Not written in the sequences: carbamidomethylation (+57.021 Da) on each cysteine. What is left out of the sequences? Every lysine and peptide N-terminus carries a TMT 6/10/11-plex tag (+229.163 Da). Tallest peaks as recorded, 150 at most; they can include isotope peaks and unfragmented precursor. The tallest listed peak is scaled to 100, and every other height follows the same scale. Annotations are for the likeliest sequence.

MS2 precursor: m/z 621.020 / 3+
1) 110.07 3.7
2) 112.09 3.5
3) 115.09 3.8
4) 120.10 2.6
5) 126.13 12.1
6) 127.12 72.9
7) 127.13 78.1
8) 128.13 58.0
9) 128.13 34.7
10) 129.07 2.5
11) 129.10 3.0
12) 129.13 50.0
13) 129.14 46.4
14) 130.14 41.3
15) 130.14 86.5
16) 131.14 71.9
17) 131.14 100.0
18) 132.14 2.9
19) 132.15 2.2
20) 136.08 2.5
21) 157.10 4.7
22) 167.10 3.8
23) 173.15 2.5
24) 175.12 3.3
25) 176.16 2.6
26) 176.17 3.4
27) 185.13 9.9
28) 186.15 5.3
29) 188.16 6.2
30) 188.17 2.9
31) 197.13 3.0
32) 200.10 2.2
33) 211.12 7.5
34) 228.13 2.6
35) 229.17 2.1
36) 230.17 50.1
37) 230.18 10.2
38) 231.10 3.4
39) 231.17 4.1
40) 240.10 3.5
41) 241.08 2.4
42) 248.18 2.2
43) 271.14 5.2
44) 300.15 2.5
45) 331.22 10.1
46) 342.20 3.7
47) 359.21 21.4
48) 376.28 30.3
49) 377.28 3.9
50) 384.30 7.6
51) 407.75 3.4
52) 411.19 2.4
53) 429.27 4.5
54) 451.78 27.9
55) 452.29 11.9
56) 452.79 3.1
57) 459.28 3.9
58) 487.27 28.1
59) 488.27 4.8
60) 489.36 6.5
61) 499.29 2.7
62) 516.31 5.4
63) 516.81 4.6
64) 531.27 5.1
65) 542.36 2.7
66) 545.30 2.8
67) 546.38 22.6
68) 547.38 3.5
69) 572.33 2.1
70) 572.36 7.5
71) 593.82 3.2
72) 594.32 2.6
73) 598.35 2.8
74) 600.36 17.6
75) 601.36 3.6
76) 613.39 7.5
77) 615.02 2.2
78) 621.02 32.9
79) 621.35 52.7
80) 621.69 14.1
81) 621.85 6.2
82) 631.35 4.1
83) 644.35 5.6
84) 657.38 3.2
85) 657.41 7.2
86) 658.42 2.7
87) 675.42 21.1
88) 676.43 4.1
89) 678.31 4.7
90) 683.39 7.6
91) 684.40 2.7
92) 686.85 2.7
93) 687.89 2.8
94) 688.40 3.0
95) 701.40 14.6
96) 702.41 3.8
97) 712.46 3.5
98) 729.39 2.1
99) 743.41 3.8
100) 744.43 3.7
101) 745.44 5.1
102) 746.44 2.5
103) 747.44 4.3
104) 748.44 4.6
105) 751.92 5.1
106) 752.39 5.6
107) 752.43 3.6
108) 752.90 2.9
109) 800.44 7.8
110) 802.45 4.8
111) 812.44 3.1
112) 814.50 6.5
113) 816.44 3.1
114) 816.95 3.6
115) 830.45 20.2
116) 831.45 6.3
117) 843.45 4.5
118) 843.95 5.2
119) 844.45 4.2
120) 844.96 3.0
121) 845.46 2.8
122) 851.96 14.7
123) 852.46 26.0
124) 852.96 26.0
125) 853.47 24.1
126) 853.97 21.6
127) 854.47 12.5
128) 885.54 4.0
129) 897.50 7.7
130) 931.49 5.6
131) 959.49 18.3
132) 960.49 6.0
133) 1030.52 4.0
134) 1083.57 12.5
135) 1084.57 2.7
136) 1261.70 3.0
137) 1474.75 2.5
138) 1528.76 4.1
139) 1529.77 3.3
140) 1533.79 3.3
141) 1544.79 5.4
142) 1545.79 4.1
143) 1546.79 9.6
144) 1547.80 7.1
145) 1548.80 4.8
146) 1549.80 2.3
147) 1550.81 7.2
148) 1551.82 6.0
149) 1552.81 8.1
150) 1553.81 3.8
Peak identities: y1 = 376.28; y2 = 489.36; y3 = 546.38; y4 = 675.42; y6(2+) = 451.78; y7(2+) = 516.31; y9 = 1261.70; y9(2+) = 631.35; y10(2+) = 687.89; y11(2+) = 751.92; b1 = 359.21; b2 = 487.27; b3 = 600.36; b4 = 701.40; b5 = 830.45; b6 = 959.49; b7 = 1030.52; b8(2+) = 593.82; b10(2+) = 686.85; y4-H2O = 657.41; y5-NH3 = 814.50; y5-NH3(2+) = 407.75; y6-NH3 = 885.54; y11-NH3(2+) = 743.41; b4-H2O = 683.39; b5-H2O = 812.44; a1 = 331.22; a2 = 459.28; a3 = 572.36; a5 = 802.45; a6 = 931.49; precursor-H2O(3+) = 615.02; precursor(3+) = 621.02; internal TE = 231.10; internal EGI = 300.15; immonium R-NH3 = 112.09; whole tag = 230.17; reporter ion = 126.13; reporter ion = 127.12; reporter ion = 127.13; reporter ion = 128.13; reporter ion = 128.13; reporter ion = 129.13; reporter ion = 129.14; reporter ion = 130.14; reporter ion = 130.14; reporter ion = 131.14; reporter ion = 131.14; reporter ion isotope = 132.14; reporter ion isotope = 132.15; whole tag isotope = 231.17; y1 isotope = 377.28; y6(2+) isotope = 452.29; y6(2+) 2nd isotope = 452.79; b2 isotope = 488.27; y7(2+) isotope = 516.81; y3 isotope = 547.38; b8(2+) isotope = 594.32; b3 isotope = 601.36; precursor(3+) isotope = 621.35; precursor(3+) 2nd isotope = 621.69; y4-H2O isotope = 658.42; y4 isotope = 676.43; b4-H2O isotope = 684.40; y10(2+) isotope = 688.40; b4 isotope = 702.41; y11(2+) isotope = 752.43; b5 isotope = 831.45; b6 isotope = 960.49
Peptide call: EQLTEEAREGIK
Assignment confidence: secure
Lower-ranked matches: nothing close
Calculated monoisotopic mass: 1860.0358 Da | Explained intensity: 73% | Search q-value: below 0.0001 | From protein: DnaJ homolog subfamily B member 11 (DNAJB11, Q9UBS4) | Residues: 329-340

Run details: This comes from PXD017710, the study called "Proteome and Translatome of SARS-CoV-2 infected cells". Organism: Homo sapiens. Conditions of this sample: run type: fraction series; material: cells; fraction: 2. Protein digestion was performed with trypsin. Instrument = Q Exactive HF; fragmentation = HCD.